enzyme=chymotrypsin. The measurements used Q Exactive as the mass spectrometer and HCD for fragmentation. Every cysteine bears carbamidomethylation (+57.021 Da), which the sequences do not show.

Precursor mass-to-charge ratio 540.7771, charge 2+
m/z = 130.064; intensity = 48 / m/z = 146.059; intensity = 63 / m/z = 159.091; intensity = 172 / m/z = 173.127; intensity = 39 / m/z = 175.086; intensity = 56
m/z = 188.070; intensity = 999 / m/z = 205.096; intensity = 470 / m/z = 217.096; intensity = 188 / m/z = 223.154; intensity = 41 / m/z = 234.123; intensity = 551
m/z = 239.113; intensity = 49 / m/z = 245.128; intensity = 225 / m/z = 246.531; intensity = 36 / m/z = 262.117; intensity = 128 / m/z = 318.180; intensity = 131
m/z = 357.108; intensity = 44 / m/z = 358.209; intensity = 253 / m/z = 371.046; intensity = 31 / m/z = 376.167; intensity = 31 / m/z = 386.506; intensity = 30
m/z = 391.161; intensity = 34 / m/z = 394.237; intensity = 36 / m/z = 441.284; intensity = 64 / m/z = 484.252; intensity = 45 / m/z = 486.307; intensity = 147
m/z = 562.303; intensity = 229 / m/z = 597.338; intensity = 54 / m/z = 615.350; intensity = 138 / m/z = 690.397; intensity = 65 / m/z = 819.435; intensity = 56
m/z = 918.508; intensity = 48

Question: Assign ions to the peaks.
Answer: 205.096 y1; 318.180 y2; 562.303 y4; 690.397 y5; 819.435 y6; 262.117 b2; 391.161 b3; 234.123 a2; 245.128 PF internal; 358.209 PFL internal; 486.307 KPFL internal; 159.091 Imm-W

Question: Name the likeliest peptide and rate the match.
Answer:
  NFEKPFLW - 99%